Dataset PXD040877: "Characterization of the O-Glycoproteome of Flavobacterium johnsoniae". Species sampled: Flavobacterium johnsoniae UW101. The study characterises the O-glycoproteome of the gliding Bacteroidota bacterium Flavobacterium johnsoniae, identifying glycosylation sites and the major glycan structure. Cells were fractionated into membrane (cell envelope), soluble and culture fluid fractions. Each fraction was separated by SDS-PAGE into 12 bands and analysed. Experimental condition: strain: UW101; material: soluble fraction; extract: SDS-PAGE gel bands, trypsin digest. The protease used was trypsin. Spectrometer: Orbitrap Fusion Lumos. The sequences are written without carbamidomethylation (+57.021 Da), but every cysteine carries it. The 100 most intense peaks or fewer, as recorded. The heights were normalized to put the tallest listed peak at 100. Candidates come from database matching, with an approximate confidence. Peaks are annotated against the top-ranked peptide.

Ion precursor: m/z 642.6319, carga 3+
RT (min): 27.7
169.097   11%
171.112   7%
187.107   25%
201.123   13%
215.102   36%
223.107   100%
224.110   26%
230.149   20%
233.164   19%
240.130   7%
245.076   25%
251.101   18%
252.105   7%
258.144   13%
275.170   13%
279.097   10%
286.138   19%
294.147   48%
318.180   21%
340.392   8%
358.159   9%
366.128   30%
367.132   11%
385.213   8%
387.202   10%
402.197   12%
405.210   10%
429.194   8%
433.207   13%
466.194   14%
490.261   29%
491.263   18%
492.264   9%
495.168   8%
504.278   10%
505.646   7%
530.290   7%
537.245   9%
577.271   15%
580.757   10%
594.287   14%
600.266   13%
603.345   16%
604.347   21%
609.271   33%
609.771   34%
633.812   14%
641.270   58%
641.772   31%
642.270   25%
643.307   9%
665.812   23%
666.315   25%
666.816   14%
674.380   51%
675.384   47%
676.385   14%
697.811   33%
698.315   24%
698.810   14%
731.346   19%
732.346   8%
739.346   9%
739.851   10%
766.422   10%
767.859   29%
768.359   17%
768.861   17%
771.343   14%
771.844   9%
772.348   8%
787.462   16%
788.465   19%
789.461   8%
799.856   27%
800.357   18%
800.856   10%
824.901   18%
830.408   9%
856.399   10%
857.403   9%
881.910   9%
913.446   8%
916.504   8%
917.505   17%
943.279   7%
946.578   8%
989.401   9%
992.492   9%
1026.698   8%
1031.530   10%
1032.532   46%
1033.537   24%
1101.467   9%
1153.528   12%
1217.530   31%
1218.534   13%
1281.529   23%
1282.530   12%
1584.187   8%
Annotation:
187.107: a2
215.102: b2
230.149: y2-CH4SO
258.144: internal IGS
286.138: internal DLG
294.147: y2
318.180: internal LGF
402.197: y4-CH4SO
405.210: internal FIGS
433.207: internal DLGF
466.194: y4
530.290: y5-CH4SO
594.287: y5
665.812: y12-CH4SO 2+
666.315: y12-CH4SO 2+ 13C
666.816: y12-CH4SO 2+ 13C2
697.811: y12 2+
698.315: y12 2+ 13C
731.346: y6
732.346: y6 13C
739.346: y13-CH4SO 2+
739.851: y13-CH4SO 2+ 13C
767.859: y14-CH4SO 2+
768.359: y14-CH4SO 2+ 13C
768.861: y14-CH4SO 2+ 13C2
771.343: y13 2+
771.844: y13 2+ 13C
772.348: y13 2+ 13C2
799.856: y14 2+
800.357: y14 2+ 13C
800.856: y14 2+ 13C2
830.408: y7
856.399: y15 2+
913.446: y8-CH4SO
1217.530: y11-CH4SO
1218.534: y11-CH4SO 13C
1281.529: y11
1282.530: y11 13C
Interpretation: VDLGFIGSCM[+15.9949]VHKGDM[+15.9949]K
Estimated confidence: 99%
Other contenders: n/a
PTMs: oxidation on M10 and oxidation on M16 | Monoisotopic mass: 1924.8845 Da | Precursor mass error: -5.5 ppm | Share of listed intensity explained: 38% | Backbone bonds with an ion: 10 of 16 | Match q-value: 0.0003 | Species: Flavobacterium johnsoniae | Neutral mass: 1924.874 Da | Order not fixed by the main ion series: V1-D2, G7-M10, G14-D15, M16-K17